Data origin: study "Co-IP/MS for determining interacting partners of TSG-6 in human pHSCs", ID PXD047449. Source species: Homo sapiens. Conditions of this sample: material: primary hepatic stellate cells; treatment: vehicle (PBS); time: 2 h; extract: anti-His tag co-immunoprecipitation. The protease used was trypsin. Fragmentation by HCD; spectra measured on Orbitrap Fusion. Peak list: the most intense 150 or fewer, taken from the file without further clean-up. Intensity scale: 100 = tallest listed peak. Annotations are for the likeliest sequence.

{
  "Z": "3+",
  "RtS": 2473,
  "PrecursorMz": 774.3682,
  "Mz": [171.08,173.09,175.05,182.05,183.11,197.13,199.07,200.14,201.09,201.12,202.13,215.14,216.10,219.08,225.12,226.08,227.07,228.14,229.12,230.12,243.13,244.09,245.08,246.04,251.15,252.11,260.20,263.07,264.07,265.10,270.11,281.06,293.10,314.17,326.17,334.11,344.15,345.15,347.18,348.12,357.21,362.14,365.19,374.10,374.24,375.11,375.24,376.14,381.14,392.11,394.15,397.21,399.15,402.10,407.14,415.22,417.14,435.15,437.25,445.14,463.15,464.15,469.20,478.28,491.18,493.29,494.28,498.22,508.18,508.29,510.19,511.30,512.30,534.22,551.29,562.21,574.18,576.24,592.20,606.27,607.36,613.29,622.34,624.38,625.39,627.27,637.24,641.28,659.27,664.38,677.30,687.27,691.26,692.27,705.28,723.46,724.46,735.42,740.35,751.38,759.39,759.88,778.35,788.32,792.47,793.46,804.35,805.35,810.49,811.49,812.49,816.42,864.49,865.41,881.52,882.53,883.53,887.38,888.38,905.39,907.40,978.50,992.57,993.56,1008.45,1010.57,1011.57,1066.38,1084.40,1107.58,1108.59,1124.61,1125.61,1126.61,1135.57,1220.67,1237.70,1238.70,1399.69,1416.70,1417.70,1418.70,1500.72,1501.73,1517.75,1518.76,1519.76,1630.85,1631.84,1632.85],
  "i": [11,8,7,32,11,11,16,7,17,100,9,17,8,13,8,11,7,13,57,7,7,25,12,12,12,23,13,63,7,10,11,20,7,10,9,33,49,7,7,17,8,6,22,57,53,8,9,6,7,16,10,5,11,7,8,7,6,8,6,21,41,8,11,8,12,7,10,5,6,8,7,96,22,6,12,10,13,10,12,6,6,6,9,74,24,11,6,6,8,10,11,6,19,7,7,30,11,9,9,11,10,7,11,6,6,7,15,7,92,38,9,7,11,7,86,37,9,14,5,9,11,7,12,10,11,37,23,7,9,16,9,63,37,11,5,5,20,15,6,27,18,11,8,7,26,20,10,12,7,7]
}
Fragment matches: y12 at 1416.70, y13 at 1517.75, y13^2+ at 759.39, y14 at 1630.85, b2 at 229.12, b3 at 344.15, b4 at 491.18, b5 at 562.21, b6 at 691.26, b7 at 804.35, b8 at 905.39, y10-NH3 at 1135.57, y12-NH3 at 1399.69, y13-NH3 at 1500.72, b5-CH4SO at 498.22, b6-CH4SO at 627.27, b7-CH4SO at 740.35, b8-H2O at 887.38, b18-H2O^2+ at 1008.45, a2 at 201.12, a5 at 534.22, a2 M+1 at 202.13, b2 M+1 at 230.12, b3 M+1 at 345.15, b6 M+1 at 692.27, b7 M+1 at 805.35, b8-H2O M+1 at 888.38, y12 M+1 at 1417.70, y12 M+2 at 1418.70, y13-NH3 M+1 at 1501.73, y13 M+1 at 1518.76, y13 M+2 at 1519.76, y14 M+1 at 1631.84, y14 M+2 at 1632.85
Top candidate: VEDM(ox)AELTC(triox)LNEASVLHNLR
Confidence: 30%
Precursor neutral mass: 2320.083 Da